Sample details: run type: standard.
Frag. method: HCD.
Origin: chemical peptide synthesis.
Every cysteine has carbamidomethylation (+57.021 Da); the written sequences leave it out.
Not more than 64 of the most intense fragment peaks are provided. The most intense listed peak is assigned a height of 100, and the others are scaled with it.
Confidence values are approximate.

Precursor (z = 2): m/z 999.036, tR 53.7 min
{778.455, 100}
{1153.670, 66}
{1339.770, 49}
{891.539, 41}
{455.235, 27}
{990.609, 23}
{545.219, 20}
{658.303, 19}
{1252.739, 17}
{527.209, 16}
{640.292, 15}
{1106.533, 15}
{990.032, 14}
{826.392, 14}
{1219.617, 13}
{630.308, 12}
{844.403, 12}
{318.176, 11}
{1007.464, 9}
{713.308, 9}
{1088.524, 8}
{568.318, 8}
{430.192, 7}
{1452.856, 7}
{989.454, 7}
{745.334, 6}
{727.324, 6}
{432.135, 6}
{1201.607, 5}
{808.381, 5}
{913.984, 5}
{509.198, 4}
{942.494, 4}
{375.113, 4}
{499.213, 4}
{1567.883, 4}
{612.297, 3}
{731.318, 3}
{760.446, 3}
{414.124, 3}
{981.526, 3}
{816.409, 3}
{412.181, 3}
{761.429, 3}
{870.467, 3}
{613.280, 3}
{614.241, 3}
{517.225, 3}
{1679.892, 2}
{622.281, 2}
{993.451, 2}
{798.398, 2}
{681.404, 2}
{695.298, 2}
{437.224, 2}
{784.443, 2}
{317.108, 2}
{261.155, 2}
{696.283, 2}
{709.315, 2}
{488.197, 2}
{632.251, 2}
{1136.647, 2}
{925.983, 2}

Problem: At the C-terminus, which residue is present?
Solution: The residue is lysine (K).

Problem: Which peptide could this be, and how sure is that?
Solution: LGSGDDISVYVIPLIHGNK - confident, 99%

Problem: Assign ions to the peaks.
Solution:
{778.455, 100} [y7]
{1153.670, 66} [y10]
{1339.770, 49} [y12]
{891.539, 41} [y8]
{455.235, 27} [y4]
{990.609, 23} [y9]
{545.219, 20} [b6]
{658.303, 19} [b7]
{1252.739, 17} [y11]
{527.209, 16} [b6-18]
{640.292, 15} [b7-18]
{1106.533, 15} [b11]
{990.032, 14} [parent-18(2+)]
{826.392, 14} [b9-18]
{1219.617, 13} [b12]
{630.308, 12} [a7]
{844.403, 12} [b9]
{318.176, 11} [y3]
{1007.464, 9} [b10]
{713.308, 9} [n/a]
{1088.524, 8} [b11-18]
{568.318, 8} [y5]
{430.192, 7} [b5]
{1452.856, 7} [y13]
{989.454, 7} [b10-18]
{745.334, 6} [b8]
{727.324, 6} [b8-18]
{432.135, 6} [n/a]
{1201.607, 5} [b12-18]
{808.381, 5} [n/a]
{913.984, 5} [y17(2+)]
{509.198, 4} [n/a]
{942.494, 4} [y18(2+)]
{375.113, 4} [int(SGDD)]
{499.213, 4} [n/a]
{1567.883, 4} [y14]
{612.297, 3} [n/a]
{731.318, 3} [n/a]
{760.446, 3} [n/a]
{414.124, 3} [n/a]
{981.526, 3} [n/a]
{816.409, 3} [a9]
{412.181, 3} [b5-18]
{761.429, 3} [y7-17]
{870.467, 3} [y16(2+)]
{613.280, 3} [n/a]
{614.241, 3} [n/a]
{517.225, 3} [a6]
{1679.892, 2} [b16]
{622.281, 2} [n/a]
{993.451, 2} [n/a]
{798.398, 2} [n/a]
{681.404, 2} [y6]
{695.298, 2} [n/a]
{437.224, 2} [y4-18]
{784.443, 2} [y14(2+)]
{317.108, 2} [int(GSGD)]
{261.155, 2} [y2]
{696.283, 2} [n/a]
{709.315, 2} [n/a]
{488.197, 2} [n/a]
{632.251, 2} [n/a]
{1136.647, 2} [y10-17]
{925.983, 2} [b18(2+)]

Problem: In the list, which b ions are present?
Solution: b5, b6, b7, b8, b9, b10, b11, b12, b16 and b18.

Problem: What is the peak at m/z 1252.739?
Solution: m/z 1252.739 is y11: the last 11 residues (VYVIPLIHGNK), charge 1+.

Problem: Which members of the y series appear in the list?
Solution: y2, y3, y4, y5, y6, y7, y8, y9, y10, y11, y12, y13, y14, y16, y17 and y18.

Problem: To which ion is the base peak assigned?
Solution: m/z: 778.455 | Ion: y7 | Description: the last 7 residues (PLIHGNK), charge 1+